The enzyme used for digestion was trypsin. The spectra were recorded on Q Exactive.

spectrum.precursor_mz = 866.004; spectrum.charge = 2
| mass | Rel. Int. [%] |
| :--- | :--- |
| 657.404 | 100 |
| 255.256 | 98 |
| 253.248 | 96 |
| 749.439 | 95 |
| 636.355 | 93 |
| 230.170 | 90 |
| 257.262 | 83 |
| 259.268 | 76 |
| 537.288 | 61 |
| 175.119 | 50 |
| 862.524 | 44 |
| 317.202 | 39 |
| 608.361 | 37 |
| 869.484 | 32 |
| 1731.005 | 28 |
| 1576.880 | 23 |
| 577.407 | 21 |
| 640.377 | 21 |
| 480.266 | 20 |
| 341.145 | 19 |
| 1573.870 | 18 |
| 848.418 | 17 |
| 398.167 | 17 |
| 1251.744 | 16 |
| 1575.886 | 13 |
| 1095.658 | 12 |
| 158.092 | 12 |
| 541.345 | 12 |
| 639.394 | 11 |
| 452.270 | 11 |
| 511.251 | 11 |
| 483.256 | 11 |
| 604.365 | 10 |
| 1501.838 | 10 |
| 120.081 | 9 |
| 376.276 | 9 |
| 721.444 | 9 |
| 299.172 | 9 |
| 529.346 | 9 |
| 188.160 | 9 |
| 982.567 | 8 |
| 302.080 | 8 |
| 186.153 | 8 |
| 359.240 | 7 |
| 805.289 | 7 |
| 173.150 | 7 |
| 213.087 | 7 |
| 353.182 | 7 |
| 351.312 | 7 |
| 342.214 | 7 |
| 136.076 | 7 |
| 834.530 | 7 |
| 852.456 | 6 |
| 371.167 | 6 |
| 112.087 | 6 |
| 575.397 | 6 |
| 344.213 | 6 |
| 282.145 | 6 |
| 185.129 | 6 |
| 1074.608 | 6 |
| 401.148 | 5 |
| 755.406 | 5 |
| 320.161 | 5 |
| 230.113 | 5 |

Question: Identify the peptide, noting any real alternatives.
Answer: (tmt)-SYGVLIPDQGIALR
Posterior probability: 0.99
Could also be: -

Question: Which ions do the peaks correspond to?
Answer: imm(R-NH3) 112.087; imm(Y) 136.076; y1-NH3 158.092; y1 175.119; int(IA) 185.129; int(PD) 213.087; intact tag 230.170; int(QGI) 299.172; b1 317.202; int(YGV) 320.161; int(PDQ) 341.145; y3-NH3 342.214; y3 359.240; int(PDQG) 398.167; a2 452.270; b2 480.266; int(PDQGI) 511.251; y5 529.346; b3 537.288; a4 608.361; b4 636.355; y6-NH3 640.377; y6 657.404; a5 721.444; b5 749.439; y7-NH3 755.406; a6 834.530; y8-NH3 852.456; b6 862.524; y8 869.484; y9 982.567; b8 1074.608; y10 1095.658; y12 1251.744; prec 1731.005

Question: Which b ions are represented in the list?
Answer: b1, b2, b3, b4, b5, b6 and b8.